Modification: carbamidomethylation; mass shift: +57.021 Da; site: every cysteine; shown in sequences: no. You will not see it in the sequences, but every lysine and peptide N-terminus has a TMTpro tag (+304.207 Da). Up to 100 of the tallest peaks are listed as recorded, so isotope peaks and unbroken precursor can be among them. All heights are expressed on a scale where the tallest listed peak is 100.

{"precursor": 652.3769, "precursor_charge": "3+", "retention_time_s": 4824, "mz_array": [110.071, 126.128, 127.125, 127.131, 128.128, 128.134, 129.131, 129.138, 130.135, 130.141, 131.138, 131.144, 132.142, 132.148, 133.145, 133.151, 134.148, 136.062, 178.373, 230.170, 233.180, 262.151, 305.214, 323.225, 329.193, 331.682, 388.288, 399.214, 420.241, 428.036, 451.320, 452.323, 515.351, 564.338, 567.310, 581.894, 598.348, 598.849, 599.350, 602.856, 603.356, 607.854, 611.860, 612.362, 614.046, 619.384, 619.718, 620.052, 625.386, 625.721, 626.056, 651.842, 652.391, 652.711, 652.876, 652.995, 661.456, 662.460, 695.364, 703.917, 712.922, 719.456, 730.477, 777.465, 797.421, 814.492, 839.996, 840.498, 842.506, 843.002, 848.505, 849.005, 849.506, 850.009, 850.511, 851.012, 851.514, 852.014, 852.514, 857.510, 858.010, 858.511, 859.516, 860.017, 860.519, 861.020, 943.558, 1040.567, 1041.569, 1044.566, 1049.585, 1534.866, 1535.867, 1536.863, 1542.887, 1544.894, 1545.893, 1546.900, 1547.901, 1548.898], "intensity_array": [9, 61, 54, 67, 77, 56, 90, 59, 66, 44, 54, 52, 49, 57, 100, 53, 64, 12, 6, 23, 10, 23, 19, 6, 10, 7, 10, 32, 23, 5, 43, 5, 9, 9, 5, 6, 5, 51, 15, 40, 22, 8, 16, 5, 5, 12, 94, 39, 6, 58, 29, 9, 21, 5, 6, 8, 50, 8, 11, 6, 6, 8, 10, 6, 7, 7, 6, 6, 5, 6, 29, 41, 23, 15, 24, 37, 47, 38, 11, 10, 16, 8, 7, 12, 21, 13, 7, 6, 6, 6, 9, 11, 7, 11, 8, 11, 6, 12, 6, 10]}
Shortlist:
1. DFQKS[+79.9663]PIK, secure, 99%
Modified residues: phosphorylation on S5; Monoisotopic mass: 1954.1111 Da; Error: -1.1 ppm; Explained intensity: 60%; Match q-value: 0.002; From protein: BRCA1-A complex subunit RAP80 (Uimc1, Q5U5Q9); Residues: 375-382; Protein's organism: Mus musculus
Peaks accounted for: [(133.15, "reporter"), (619.72, "prec-H3PO4+++"), (129.13, "reporter"), (128.13, "reporter"), (127.13, "reporter"), (130.14, "reporter"), (134.15, "reporter"), (126.13, "reporter"), (129.14, "reporter"), (132.15, "reporter"), (128.13, "reporter"), (127.13, "reporter"), (131.14, "reporter"), (133.15, "reporter"), (131.14, "reporter"), (598.85, "b5-H3PO4++"), (661.46, "y3"), (132.14, "reporter"), (130.14, "reporter"), (451.32, "y1"), (620.05, "prec-H3PO4+++ 13C"), (420.24, "b1"), (305.21, "cleaved tag"), (599.35, "b5-H3PO4++ 13C"), (695.36, "b3"), (730.48, "y4-H3PO4"), (564.34, "b4++"), (719.46, "y7-H3PO4++"), (662.46, "y3 13C"), (703.92, "b7-H3PO4++"), (581.89, "y5-H3PO4++"), (567.31, "b2"), (452.32, "y1 13C")]

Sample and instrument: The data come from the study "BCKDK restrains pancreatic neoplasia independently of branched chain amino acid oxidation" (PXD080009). Organism: Mus musculus. Sample details: material: pancreas tissue; extract: phosphopeptide enrichment (Fe-NTA). The protein sample was treated with trypsin for digestion. The fragmentation method was HCD, and the measurements were made on Orbitrap Fusion Lumos.